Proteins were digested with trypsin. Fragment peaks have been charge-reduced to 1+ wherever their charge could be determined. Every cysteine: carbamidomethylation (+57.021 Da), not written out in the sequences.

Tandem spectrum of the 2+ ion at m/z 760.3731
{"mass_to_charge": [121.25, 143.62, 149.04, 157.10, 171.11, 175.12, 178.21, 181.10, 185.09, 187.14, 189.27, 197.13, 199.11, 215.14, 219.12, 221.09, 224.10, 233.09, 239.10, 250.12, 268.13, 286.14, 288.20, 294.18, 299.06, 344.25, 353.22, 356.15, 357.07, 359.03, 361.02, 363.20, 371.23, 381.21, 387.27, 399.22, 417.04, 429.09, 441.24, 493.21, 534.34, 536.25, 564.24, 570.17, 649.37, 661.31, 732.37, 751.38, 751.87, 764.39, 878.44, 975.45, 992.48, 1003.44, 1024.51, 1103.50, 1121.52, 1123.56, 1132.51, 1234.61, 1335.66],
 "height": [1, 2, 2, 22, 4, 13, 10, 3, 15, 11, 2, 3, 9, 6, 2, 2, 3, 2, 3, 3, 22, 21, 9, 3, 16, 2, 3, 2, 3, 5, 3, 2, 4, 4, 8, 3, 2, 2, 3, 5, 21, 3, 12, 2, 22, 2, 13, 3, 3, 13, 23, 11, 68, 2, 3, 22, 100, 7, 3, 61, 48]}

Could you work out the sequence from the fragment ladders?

A neutral mass of 1518.732 Da follows from the precursor at m/z 760.3731 with charge 2+.

y ladder as read from the C-terminus, with water plus a proton (19.018) as the base:
y1 175.12: +156.10 = R
y2 288.20: +113.08 = L/I
y3 387.27: +99.07 = V
y4 534.34: +147.07 = F
y5 649.37: +115.03 = D
y6 764.39: +115.02 = D
y7 878.44: +114.05 = N
y8 992.48: +114.04 = N
y9 1121.52: +129.04 = E
y10 1234.61: +113.09 = L/I
y11 1335.66: +101.05 = T
Remainder from the last y ion to MH+: 184.08 = perhaps P + S (order unknown)

Reading from the N-terminal end, the b series starts at a proton (1.007):
b2 185.09: +184.08 = perhaps P + S (order unknown)
b3 286.14: +101.05 = T
b4 399.22: +113.08 = L/I

Result: <gap 184.08>TLENNDDFVLR, incomplete where a mass is shown. L is written for L/I.

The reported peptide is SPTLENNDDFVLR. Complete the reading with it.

184.08 = SP (calculated 184.085)
The peptide's calculated mass is 1518.731 Da.

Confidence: 99%
Assignments: y9 1121.52; y8 992.48; y10 1234.61; y11 1335.66; y7 878.44; b3-H2O 268.13; a2 157.10; y5 649.37; b3 286.14; y4 534.34; b2 185.09; y1 175.12; y6 764.39; y8-NH3 975.45; TL-CO internal 187.14; PT internal 199.11; y2 288.20; y3 387.27; TL internal 215.14; a4 371.23; PT-CO internal 171.11; b4-H2O 381.21; TL-H2O internal 197.13; b4 399.22; PT-H2O internal 181.10